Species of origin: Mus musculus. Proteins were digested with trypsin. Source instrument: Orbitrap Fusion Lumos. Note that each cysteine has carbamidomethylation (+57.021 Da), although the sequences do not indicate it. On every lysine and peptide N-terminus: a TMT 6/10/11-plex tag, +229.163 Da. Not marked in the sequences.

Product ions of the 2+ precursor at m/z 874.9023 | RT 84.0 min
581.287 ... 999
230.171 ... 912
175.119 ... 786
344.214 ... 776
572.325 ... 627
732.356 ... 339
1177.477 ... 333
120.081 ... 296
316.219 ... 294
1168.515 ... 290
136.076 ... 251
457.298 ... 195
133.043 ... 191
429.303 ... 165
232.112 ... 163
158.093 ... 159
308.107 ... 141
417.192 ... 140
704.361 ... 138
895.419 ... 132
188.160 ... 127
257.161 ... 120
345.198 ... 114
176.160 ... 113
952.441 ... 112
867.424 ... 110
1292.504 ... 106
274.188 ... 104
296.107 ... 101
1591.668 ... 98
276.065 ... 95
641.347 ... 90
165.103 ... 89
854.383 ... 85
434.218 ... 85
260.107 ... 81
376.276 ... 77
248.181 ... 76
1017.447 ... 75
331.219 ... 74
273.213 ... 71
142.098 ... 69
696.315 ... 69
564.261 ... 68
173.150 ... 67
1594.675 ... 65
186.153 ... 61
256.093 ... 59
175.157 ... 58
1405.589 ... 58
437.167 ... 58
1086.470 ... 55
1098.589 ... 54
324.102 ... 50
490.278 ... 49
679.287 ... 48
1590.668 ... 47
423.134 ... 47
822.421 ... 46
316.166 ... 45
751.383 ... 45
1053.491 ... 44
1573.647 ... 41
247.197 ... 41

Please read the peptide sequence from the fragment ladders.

The neutral mass of the precursor (m/z 874.9023, 2+) is 1747.790 Da.

From the C-terminus, the y series, with water plus one proton (19.018) as its origin:
y1 175.119: +156.101 = R
y2 274.188: +99.069 = V
y3 434.218: +160.030 = C(+57.02)
y4 581.287: +147.069 = F
y5 696.315: +115.028 = D
y7 854.383: +158.068 = a gap consistent with A + S, or G + T
y8 1017.447: +163.064 = Y
y9 1177.477: +160.030 = C(+57.02)
y10 1292.504: +115.027 = D
y11 1405.589: +113.085 = L/I
Step from the last y ion to MH+: 343.21 = N with the terminal +229.16

In the b series, reading runs from the N-terminus and begins at a proton (1.007):
b1 344.214: +343.207 = N with the terminal +229.16
b2 457.298: +113.084 = L/I
b3 572.325: +115.027 = D
b4 732.356: +160.031 = C(+57.02)
b5 895.419: +163.063 = Y
b6 952.441: +57.022 = G
b7 1053.491: +101.050 = T
b8 1168.515: +115.024 = D

Spectrum assigned to NIDCYGTDFCVR (calc. 1747.786 Da). The masses do not tell L from I, so that choice is not read from the ladders.

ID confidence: very strong
Fragment assignments: 120.081 immonium F, 133.043 immonium C(cam), 136.076 immonium Y, 158.093 y1-NH3, 175.119 y1, 230.171 cleaved tag, 232.112 CV-CO internal, 257.161 y2-NH3, 260.107 CV internal, 274.188 y2, 276.065 DC internal, 296.107 CY-CO internal, 308.107 FC internal, 316.219 a1, 324.102 CY internal, 344.214 b1, 417.192 y3-NH3, 423.134 DFC internal, 429.303 a2, 434.218 y3, 437.167 YGTD internal, 457.298 b2, 564.261 y4-NH3, 572.325 b3, 581.287 y4, 679.287 y5-NH3, 696.315 y5, 704.361 a4, 732.356 b4, 854.383 y7, 867.424 a5, 895.419 b5, 952.441 b6, 1017.447 y8, 1053.491 b7, 1168.515 b8, 1177.477 y9, 1292.504 y10, 1405.589 y11